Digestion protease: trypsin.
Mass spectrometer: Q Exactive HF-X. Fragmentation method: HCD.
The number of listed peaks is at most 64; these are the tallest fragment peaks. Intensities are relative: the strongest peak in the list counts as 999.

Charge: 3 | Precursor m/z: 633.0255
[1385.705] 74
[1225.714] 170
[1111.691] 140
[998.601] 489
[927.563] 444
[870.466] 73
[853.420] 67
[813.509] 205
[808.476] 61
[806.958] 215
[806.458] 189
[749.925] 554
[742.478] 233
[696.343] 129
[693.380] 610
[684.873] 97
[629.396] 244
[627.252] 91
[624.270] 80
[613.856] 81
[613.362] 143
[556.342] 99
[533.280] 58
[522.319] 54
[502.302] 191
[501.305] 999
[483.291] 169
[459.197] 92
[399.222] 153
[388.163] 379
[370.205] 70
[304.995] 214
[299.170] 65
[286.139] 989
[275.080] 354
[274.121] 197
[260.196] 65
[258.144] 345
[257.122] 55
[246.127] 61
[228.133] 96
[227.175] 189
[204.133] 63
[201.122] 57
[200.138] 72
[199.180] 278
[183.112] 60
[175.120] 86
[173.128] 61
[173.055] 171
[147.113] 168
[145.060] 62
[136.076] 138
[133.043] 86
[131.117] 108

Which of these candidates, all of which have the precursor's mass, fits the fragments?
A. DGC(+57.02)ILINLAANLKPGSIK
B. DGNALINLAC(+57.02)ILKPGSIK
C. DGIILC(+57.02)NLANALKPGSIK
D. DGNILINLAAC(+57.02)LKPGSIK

C; DGIILC(+57.02)NLANALKPGSIK. Matches among the b and y ions: 12 for A, 6 for B, 18 for C and 6 for D.

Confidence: firm
Peaks accounted for: 501.305 -> y5; 286.139 -> b3; 693.380 -> y13 2+; 749.925 -> y14 2+; 998.601 -> y10; 927.563 -> y9; 388.163 -> internal LC(+57.02)N; 275.080 -> internal C(+57.02)N; 258.144 -> a3; 199.180 -> internal II-CO; 629.396 -> y6; 742.478 -> y7; 806.958 -> y15 2+ isotope; 813.509 -> y8; 274.121 -> internal LC(+57.02); 227.175 -> internal II; 806.458 -> y15 2+; 173.055 -> b2; 1225.714 -> y12; 483.291 -> y5-H2O; 147.113 -> y1; 399.222 -> b4; 613.362 -> y12 2+; 1111.691 -> y11; 556.342 -> y11 2+; 684.873 -> y13-NH3 2+; 228.133 -> internal NL; 459.197 -> internal C(+57.02)NLA; 133.043 -> imm(C(cam)); 200.138 -> internal NL-CO; 370.205 -> internal LANA; 260.196 -> y2; 299.170 -> internal NLA; 145.060 -> a2; 173.128 -> internal SI-CO; 246.127 -> internal LC(+57.02)-CO; 183.112 -> internal SI-H2O; 201.122 -> internal SI; 257.122 -> internal ANA